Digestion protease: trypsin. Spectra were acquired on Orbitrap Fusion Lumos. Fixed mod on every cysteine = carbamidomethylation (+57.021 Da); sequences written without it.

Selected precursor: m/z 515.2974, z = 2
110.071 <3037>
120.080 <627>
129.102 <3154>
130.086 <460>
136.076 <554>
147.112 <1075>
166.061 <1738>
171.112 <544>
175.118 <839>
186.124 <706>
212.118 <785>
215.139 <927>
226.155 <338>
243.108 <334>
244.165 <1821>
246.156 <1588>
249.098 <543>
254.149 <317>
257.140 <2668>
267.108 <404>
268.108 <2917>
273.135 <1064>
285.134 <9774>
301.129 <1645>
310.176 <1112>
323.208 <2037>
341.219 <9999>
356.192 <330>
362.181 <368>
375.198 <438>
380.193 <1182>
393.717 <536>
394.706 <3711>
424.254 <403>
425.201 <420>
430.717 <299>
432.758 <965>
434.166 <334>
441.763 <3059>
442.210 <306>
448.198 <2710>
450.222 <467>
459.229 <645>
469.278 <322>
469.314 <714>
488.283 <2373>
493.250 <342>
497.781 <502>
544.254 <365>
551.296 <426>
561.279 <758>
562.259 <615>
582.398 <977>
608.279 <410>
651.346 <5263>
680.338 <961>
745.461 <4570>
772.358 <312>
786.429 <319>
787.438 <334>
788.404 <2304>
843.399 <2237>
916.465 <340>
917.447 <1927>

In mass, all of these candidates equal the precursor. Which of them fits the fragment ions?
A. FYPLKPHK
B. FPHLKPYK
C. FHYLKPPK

C fits best. Matching b and y ions: 2 for A, 3 for B and 12 for C.

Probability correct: 99%
Assignments:
110.071	imm(H)
120.080	imm(F)
129.102	y1-H2O
130.086	y1-NH3
136.076	imm(Y)
147.112	y1
226.155	y2-H2O
244.165	y2
257.140	a2
273.135	internal HY-CO
285.134	b2
301.129	internal HY
323.208	y3-H2O
341.219	y3
393.717	b6++
441.763	y7++
448.198	b3
469.314	y4
561.279	b4
582.398	y5
745.461	y6
786.429	b6
Probable co-eluting peptide: LEHYLEAR, charge 2, m/z 515.77; its peaks: y1 175.118, y2 246.156, y3 375.198, b3 380.193, y4 488.283, y5 651.346, y6 788.404, y7 917.447